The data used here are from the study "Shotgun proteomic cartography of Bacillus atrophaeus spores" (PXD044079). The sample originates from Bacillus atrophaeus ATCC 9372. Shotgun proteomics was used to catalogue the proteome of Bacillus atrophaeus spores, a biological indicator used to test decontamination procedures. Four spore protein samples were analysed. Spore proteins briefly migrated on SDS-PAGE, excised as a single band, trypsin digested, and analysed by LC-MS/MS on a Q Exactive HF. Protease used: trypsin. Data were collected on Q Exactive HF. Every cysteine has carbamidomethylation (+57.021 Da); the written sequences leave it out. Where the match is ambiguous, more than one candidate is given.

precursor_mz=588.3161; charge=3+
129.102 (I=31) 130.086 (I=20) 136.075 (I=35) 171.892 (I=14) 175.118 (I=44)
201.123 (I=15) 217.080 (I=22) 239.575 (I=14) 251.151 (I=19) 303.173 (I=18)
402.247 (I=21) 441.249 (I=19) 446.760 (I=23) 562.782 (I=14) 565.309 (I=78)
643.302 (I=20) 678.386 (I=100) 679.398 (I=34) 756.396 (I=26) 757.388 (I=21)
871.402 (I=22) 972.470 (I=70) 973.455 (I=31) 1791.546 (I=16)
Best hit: HIVTNLITDISDFFK [99%]
Modifications: none | Monoisotopic mass: 1761.9301 Da | Backbone bonds with an ion: 8 of 14 | Taxon: Bacillus atrophaeus | Order not shown by the fragments: H1-I2, V3-N5, S11-D12, F13-K15
Annotated peaks: 441.249 [y(3)+], 643.302 [y(5)+], 756.396 [y(6)+], 972.470 [y(8)+], 251.151 [b(2)+], 565.309 [b(5)+], 678.386 [b(6)+], 446.760 [b(8)++], 129.102 [y(1)-H2O+], 130.086 [y(1)-NH3+], 201.123 [int VT], 217.080 [int TD]